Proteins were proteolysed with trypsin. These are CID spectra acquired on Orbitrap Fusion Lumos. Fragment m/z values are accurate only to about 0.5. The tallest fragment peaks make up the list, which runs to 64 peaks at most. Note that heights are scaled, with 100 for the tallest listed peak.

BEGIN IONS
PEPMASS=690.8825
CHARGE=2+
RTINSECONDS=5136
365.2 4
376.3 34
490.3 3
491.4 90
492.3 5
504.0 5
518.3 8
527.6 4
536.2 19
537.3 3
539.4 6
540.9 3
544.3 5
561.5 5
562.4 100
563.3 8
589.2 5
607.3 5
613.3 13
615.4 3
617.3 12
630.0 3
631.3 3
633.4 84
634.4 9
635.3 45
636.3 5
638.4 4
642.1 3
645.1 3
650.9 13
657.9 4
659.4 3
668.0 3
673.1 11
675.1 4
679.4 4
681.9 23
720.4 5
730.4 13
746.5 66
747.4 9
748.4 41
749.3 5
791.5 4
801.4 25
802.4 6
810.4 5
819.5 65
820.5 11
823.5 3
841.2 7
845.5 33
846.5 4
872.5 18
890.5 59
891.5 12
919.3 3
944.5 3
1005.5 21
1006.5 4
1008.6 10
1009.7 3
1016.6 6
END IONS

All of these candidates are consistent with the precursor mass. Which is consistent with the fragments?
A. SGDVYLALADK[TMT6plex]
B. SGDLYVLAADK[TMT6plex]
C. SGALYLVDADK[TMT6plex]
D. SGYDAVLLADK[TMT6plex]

Final answer: B, SGDLYVLAADK[TMT6plex].

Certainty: 0.99
Peak identities: [(376.3, "y1"), (491.4, "y2"), (492.3, "y2 13C"), (518.3, "b5-H2O"), (536.2, "b5"), (537.3, "b5 13C"), (562.4, "y3"), (563.3, "y3 13C"), (607.3, "a6"), (615.4, "y4-H2O"), (617.3, "b6-H2O"), (633.4, "y4"), (634.4, "y4 13C"), (635.3, "b6"), (636.3, "b6 13C"), (681.9, "precursor-H2O++"), (720.4, "a7"), (730.4, "b7-H2O"), (746.5, "y5"), (747.4, "y5 13C"), (748.4, "b7"), (749.3, "b7 13C"), (791.5, "a8"), (801.4, "b8-H2O"), (802.4, "b8-H2O 13C"), (819.5, "b8"), (820.5, "b8 13C"), (845.5, "y6"), (846.5, "y6 13C"), (872.5, "b9-H2O"), (890.5, "b9"), (891.5, "b9 13C"), (1005.5, "b10"), (1006.5, "b10 13C"), (1008.6, "y7"), (1009.7, "y7 13C")]